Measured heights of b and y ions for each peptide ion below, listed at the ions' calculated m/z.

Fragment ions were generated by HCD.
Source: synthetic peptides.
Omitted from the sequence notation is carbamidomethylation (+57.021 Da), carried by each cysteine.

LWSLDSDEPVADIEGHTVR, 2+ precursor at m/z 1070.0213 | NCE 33
```text
- mz 175.1190 h 9.3 label y1
- mz 274.1874 h 3.4 label y2
- mz 300.1707 h 26.4 label b2
- mz 375.2350 h 9.6 label y3
- mz 387.2027 h 16.4 label b3
- mz 499.2567 h 0.6 label y9++
- mz 500.2867 h 1.1 label b4
- mz 512.2939 h 4.9 label y4
- mz 548.7909 h 0.6 label y10++
- mz 569.3154 h 24.8 label y5
- mz 597.3173 h 6.7 label y11++
- mz 615.3137 h 3.8 label b5
- mz 661.8386 h 0.7 label y12++
- mz 698.3580 h 12.9 label y6
- mz 702.3457 h 0.9 label b6
- mz 762.8681 h 1.1 label y14++
- mz 811.4421 h 32.6 label y7
- mz 817.3727 h 2.4 label b7
- mz 820.3815 h 0.7 label y15++
- mz 876.9236 h 2.1 label y16++
- mz 920.4396 h 2.9 label y17++
- mz 926.4690 h 19.1 label y8
- mz 946.4153 h 2.3 label b8
- mz 997.5061 h 28.1 label y9
- mz 1013.4792 h 1.0 label y18++
- mz 1096.5746 h 7.7 label y10
- mz 1193.6273 h 100.0 label y11
- mz 1322.6699 h 23.7 label y12
- mz 1328.6005 h 0.7 label b12
- mz 1437.6969 h 13.0 label y13
- mz 1524.7289 h 19.7 label y14
- mz 1639.7559 h 19.1 label y15
- mz 1752.8398 h 3.8 label y16
- mz 1839.8719 h 8.6 label y17
```

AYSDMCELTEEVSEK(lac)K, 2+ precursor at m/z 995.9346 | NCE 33
```text
- mz 147.1128 h 23.9 label y1
- mz 235.1077 h 44.6 label b2
- mz 347.2289 h 90.1 label y2
- mz 437.1667 h 27.3 label b4
- mz 476.2715 h 21.2 label y3
- mz 563.3035 h 100.0 label y4
- mz 662.3719 h 24.5 label y5
- mz 791.4146 h 19.3 label y6
- mz 920.4571 h 21.2 label y7
- mz 1021.5048 h 60.5 label y8
- mz 1134.5889 h 50.4 label y9
- mz 1263.6315 h 31.1 label y10
```

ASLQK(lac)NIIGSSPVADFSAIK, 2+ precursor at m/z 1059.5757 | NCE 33
```text
- mz 147.1128 h 9.2 label y1
- mz 159.0764 h 3.9 label b2
- mz 260.1969 h 9.5 label y2
- mz 272.1605 h 12.5 label b3
- mz 331.2340 h 5.6 label y3
- mz 400.2191 h 13.9 label b4
- mz 418.2660 h 16.7 label y4
- mz 565.3344 h 31.2 label y5
- mz 600.3351 h 22.7 label b5
- mz 680.3614 h 17.4 label y6
- mz 714.3781 h 20.4 label b6
- mz 751.3985 h 24.6 label y7
- mz 827.4622 h 23.5 label b7
- mz 947.5197 h 37.5 label y9
- mz 1034.5516 h 21.0 label y10
- mz 1121.5837 h 22.9 label y11
- mz 1178.6052 h 100.0 label y12
- mz 1291.6892 h 83.2 label y13
- mz 1404.7733 h 17.0 label y14
- mz 1518.8163 h 32.8 label y15
- mz 1718.9324 h 6.1 label y16
```

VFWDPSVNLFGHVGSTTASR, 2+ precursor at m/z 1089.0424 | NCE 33
```text
- mz 175.1190 h 31.9 label y1
- mz 247.1441 h 37.8 label b2
- mz 333.1881 h 13.2 label y3
- mz 535.2834 h 7.5 label y5
- mz 548.2504 h 18.3 label b4
- mz 622.3155 h 10.2 label y6
- mz 673.8442 h 20.2 label y13++
- mz 679.3369 h 79.6 label y7
- mz 723.3784 h 11.5 label y14++
- mz 766.8944 h 8.0 label y15++
- mz 778.4053 h 42.1 label y8
- mz 815.4208 h 94.0 label y16++
- mz 872.9343 h 11.8 label y17++
- mz 915.4643 h 32.2 label y9
- mz 972.4857 h 100.0 label y10
- mz 1039.5082 h 7.7 label y19++
- mz 1119.5542 h 83.6 label y11
- mz 1232.6382 h 29.0 label y12
- mz 1346.6812 h 79.2 label y13
- mz 1445.7495 h 17.8 label y14
- mz 1532.7816 h 13.0 label y15
- mz 1629.8344 h 77.7 label y16
- mz 1744.8613 h 15.8 label y17
```

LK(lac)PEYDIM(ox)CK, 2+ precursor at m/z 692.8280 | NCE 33
```text
- mz 147.1128 h 18.2 label y1
- mz 314.2074 h 100.0 label b2
- mz 487.7015 h 5.6 label y7++
- mz 1078.5126 h 5.6 label b8
```

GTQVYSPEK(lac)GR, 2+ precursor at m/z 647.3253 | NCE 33
```text
- mz 159.0764 h 4.2 label b2
- mz 175.1190 h 10.3 label y1
- mz 232.1404 h 4.4 label y2
- mz 287.1350 h 23.7 label b3
- mz 329.6796 h 4.5 label y5++
- mz 373.1956 h 2.3 label y6++
- mz 386.2034 h 10.2 label b4
- mz 432.2565 h 8.1 label y3
- mz 561.2991 h 2.1 label y4
- mz 658.3519 h 45.0 label y5
- mz 745.3839 h 62.3 label y6
- mz 908.4472 h 100.0 label y7
- mz 1007.5156 h 36.6 label y8
- mz 1119.5317 h 1.2 label b10
- mz 1135.5742 h 3.2 label y9
```

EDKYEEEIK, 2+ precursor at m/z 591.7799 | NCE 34
```text
- mz 147.1128 h 76.5 label y1
- mz 245.0768 h 4.2 label b2
- mz 260.1969 h 69.4 label y2
- mz 373.1718 h 4.8 label b3
- mz 389.2395 h 11.9 label y3
- mz 462.1851 h 0.5 label b7++
- mz 469.7451 h 30.5 label y7++
- mz 518.2820 h 23.2 label y4
- mz 527.2586 h 14.5 label y8++
- mz 536.2351 h 10.0 label b4
- mz 647.3246 h 49.6 label y5
- mz 665.2777 h 8.6 label b5
- mz 794.3203 h 8.6 label b6
- mz 810.3880 h 100.0 label y6
- mz 923.3629 h 11.6 label b7
- mz 938.4829 h 16.4 label y7
- mz 1036.4469 h 4.0 label b8
- mz 1053.5099 h 3.5 label y8
```

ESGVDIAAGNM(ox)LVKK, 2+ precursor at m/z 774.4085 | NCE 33
```text
- mz 147.1128 h 100.0 label y1
- mz 217.0819 h 29.4 label b2
- mz 274.1034 h 8.4 label b3
- mz 373.1718 h 27.7 label b4
- mz 488.1987 h 59.6 label b5
- mz 601.2828 h 12.0 label b6
- mz 672.3199 h 24.0 label b7
```

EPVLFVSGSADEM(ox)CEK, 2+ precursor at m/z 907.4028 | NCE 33
```text
- mz 147.1128 h 71.4 label y1
- mz 227.1026 h 64.3 label b2
- mz 276.1554 h 27.5 label y2
- mz 326.1711 h 79.3 label b3
- mz 439.2551 h 85.9 label b4
- mz 586.3235 h 100.0 label b5
- mz 685.3920 h 38.0 label b6
- mz 1042.3816 h 51.6 label y9
```

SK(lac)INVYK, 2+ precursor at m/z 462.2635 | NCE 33
```text
- mz 147.1128 h 39.5 label y1
- mz 258.1448 h 1.5 label b4++
- mz 262.1474 h 1.0 label y4++
- mz 288.1554 h 67.7 label b2
- mz 310.1761 h 79.2 label y2
- mz 401.2395 h 13.6 label b3
- mz 409.2445 h 22.0 label y3
- mz 418.7475 h 5.3 label y6++
- mz 515.2824 h 9.9 label b4
- mz 523.2875 h 40.1 label y4
- mz 614.3508 h 9.6 label b5
- mz 636.3715 h 100.0 label y5
- mz 777.4141 h 0.5 label b6
- mz 836.4876 h 9.8 label y6
```

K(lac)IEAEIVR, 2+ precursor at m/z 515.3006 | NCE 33
```text
- mz 175.1190 h 20.1 label y1
- mz 274.1874 h 2.1 label y2
- mz 294.1792 h 0.9 label y5++
- mz 314.2074 h 8.6 label b2
- mz 387.2714 h 6.1 label y3
- mz 443.2500 h 4.5 label b3
- mz 514.2871 h 1.1 label b4
- mz 516.3140 h 5.9 label y4
- mz 587.3511 h 19.9 label y5
- mz 716.3937 h 100.0 label y6
- mz 829.4778 h 24.6 label y7
```